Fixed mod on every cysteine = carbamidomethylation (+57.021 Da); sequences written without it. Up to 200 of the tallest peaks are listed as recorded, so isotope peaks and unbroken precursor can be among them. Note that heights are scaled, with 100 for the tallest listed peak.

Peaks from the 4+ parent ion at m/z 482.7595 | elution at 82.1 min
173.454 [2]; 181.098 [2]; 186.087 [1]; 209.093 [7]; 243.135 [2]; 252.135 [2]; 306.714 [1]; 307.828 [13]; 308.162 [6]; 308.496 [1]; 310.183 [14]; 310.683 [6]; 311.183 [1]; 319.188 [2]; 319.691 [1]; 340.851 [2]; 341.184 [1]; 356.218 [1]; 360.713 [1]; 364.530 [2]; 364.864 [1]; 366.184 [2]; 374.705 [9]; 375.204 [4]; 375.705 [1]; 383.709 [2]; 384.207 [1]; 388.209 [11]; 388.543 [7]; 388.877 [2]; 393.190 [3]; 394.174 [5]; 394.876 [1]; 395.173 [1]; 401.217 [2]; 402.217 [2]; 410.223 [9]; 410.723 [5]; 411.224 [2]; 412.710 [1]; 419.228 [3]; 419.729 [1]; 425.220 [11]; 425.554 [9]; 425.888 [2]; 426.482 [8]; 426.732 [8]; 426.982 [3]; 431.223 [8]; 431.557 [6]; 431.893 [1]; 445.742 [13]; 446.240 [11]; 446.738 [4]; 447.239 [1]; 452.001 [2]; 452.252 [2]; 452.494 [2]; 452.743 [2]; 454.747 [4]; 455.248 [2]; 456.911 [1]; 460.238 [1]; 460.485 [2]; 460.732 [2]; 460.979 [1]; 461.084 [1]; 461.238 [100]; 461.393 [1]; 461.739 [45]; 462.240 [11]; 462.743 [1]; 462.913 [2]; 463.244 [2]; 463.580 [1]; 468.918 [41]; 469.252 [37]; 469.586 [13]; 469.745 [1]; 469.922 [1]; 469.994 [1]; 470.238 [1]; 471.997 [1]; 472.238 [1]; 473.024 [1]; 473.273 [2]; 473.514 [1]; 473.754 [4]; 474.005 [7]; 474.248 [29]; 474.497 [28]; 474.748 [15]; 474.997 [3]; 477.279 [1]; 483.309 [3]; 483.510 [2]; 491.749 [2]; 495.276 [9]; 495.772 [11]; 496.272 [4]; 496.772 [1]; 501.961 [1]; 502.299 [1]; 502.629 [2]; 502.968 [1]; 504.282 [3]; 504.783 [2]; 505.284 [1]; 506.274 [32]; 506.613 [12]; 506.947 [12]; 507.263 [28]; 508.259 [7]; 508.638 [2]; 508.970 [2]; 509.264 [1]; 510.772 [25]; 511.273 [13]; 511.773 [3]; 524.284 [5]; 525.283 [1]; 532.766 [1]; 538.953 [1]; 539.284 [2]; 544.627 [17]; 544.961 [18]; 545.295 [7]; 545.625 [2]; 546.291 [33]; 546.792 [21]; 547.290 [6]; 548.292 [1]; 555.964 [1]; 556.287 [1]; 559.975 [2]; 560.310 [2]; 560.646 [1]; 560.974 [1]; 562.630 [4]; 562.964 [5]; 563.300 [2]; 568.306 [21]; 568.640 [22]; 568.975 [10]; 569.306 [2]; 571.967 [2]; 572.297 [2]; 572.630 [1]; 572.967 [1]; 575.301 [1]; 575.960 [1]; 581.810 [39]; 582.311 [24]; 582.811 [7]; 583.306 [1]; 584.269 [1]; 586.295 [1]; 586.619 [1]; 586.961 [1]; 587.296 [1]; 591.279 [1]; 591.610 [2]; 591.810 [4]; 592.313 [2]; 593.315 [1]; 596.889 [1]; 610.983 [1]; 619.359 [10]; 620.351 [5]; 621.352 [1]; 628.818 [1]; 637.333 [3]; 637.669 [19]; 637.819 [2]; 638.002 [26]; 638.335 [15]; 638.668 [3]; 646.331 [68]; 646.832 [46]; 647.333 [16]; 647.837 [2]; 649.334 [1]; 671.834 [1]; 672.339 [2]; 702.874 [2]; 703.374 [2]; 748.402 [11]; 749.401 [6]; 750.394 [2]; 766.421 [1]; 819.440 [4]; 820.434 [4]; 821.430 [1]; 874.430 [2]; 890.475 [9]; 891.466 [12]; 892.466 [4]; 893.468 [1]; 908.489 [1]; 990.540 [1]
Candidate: QPANILEAAVPGHRDSPR
How sure: 99%
Error: +3.4 ppm; Bonds covered: 9 of 17; Observed mass: 1927.009 Da; Order not fixed by the main ion series: Q1-P2, N4-I5, G12-R18
Fragment assignments: 412.710 is y7++; 461.238 is y8++; 307.828 is y8+++; 510.772 is y9++; 340.851 is y9+++; 546.291 is y10++; 364.530 is y10+++; 581.810 is y11++; 388.209 is y11+++; 646.331 is y12++; 431.223 is y12+++; 702.874 is y13++; 468.918 is y13+++; 544.627 is y15+++; 568.306 is y16+++; 426.482 is y16++++; 524.284 is b5; 908.489 is b9; 637.333 is y12-H2O++; 637.819 is y12-NH3++; 209.093 is b2-NH3; 393.190 is b4-H2O; 394.174 is b4-NH3; 506.274 is b5-H2O; 507.263 is b5-NH3; 619.359 is b6-H2O; 748.402 is b7-H2O; 819.440 is b8-H2O; 890.475 is b9-H2O; 891.466 is b9-NH3; 186.087 is int AN; 243.135 is int LE; 356.218 is int ILE; 308.162 is y8+++ iso1; 308.496 is y8+++ iso2; 341.184 is y9+++ iso1; 364.864 is y10+++ iso1; 388.543 is y11+++ iso1; 388.877 is y11+++ iso2; 395.173 is b4-NH3 iso1; 426.732 is y16++++ iso1; 426.982 is y16++++ iso2; 431.557 is y12+++ iso1; 431.893 is y12+++ iso2; 461.739 is y8++ iso1; 462.240 is y8++ iso2; 462.743 is y8++ iso3; 469.252 is y13+++ iso1; 469.586 is y13+++ iso2; 469.922 is y13+++ iso3; 511.273 is y9++ iso1; 511.773 is y9++ iso2; 525.283 is b5 iso1; 544.961 is y15+++ iso1; 545.295 is y15+++ iso2; 545.625 is y15+++ iso3; 546.792 is y10++ iso1; 547.290 is y10++ iso2; 568.640 is y16+++ iso1; 568.975 is y16+++ iso2; 569.306 is y16+++ iso3; 582.311 is y11++ iso1; 582.811 is y11++ iso2; 646.832 is y12++ iso1; 647.333 is y12++ iso2; 647.837 is y12++ iso3; 703.374 is y13++ iso1; 749.401 is b7-H2O iso1; 892.466 is b9-NH3 iso1; 893.468 is b9-NH3 iso2

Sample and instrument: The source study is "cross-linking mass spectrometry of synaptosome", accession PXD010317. Sample species: Mus musculus. Cross-linking mass spectrometry with the MS-cleavable cross-linker DSSO was used to map protein-protein interactions and complex architecture in synaptosome and microsome fractions from mouse hippocampus and cerebellum. Each preparation was fractionated by strong cation exchange and the later, higher-charged fractions were analysed by LC-MS. Synaptosomes/microsomes isolated by sucrose-gradient centrifugation, cross-linked with 1 mM DSSO, reduced, alkylated, Lys-C/trypsin digested, SCX fractionated; C18 reversed-phase LC on Orbitrap with CID-MS2-MS3-ETD-MS2 acquisition. Conditions of this sample: run type: fraction series; strain: C57BL/6; material: cerebellum; extract: synaptosome fraction; treatment: DSSO cross-linking; fraction: SCX fraction 19. Proteins were proteolysed with trypsin. Mass spectrometer LTQ Orbitrap Elite, fragmentation CID.